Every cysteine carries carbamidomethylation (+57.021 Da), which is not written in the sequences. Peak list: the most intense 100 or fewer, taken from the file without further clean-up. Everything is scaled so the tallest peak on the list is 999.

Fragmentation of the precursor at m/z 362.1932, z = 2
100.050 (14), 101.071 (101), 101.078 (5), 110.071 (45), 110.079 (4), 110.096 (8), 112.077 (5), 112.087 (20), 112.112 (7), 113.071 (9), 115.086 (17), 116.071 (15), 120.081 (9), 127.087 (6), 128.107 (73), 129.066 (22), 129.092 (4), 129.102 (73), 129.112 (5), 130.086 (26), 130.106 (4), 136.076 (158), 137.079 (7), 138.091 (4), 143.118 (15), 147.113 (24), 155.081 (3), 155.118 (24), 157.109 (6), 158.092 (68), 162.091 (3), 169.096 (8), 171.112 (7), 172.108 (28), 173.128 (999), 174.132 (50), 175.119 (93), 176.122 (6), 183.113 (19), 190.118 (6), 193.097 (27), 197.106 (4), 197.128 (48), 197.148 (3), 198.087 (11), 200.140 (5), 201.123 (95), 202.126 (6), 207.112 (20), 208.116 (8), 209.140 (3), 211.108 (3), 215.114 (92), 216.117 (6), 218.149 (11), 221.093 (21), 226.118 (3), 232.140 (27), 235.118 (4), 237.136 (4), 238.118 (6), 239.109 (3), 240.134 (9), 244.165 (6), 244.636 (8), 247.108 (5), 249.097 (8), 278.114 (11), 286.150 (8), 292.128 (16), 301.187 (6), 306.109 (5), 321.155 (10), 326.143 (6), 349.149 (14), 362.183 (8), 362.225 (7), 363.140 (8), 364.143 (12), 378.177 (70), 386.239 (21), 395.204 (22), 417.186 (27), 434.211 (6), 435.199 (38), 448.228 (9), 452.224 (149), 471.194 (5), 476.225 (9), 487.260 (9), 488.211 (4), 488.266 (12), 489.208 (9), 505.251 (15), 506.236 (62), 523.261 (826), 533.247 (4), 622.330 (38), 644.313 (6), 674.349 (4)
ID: TVAGYGR, 99%
Modified residues: none
Elemental formula: C31H50N10O10
Precursor error: +1.0 ppm
Backbone bonds with an ion: 6 of 6
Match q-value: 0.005
Order taken from the database: none
Peak annotations: AG-CO internal = 101.071 | R-NH3 immonium = 112.087 | AG internal = 129.066 | R immonium = 129.112 | Y immonium = 136.076 | Y immonium isotope = 137.079 | VA-CO internal = 143.118 | y1-H2O = 157.109 | y1-NH3 = 158.092 | VA internal = 171.112 | a2 = 173.128 | a2 isotope = 174.132 | y1 = 175.119 | y1 isotope = 176.122 | b2-H2O = 183.113 | GY-CO internal = 193.097 | b2 = 201.123 | b2 isotope = 202.126 | y2-NH3 = 215.114 | y2-NH3 isotope = 216.117 | GY internal = 221.093 | y2 = 232.140 | a3 = 244.165 | GYG internal = 278.114 | AGY internal = 292.128 | AGYG internal = 349.149 | y3-NH3 = 378.177 | y3 = 395.204 | y4-H2O = 434.211 | y4-NH3 = 435.199 | y4 = 452.224 | y5-NH3 = 506.236 | y5 = 523.261 | y6 = 622.330

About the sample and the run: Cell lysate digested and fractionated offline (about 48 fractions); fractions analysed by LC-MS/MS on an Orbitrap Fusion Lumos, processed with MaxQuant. Protease: trypsin. The experiment used Orbitrap Fusion Lumos as its mass spectrometer.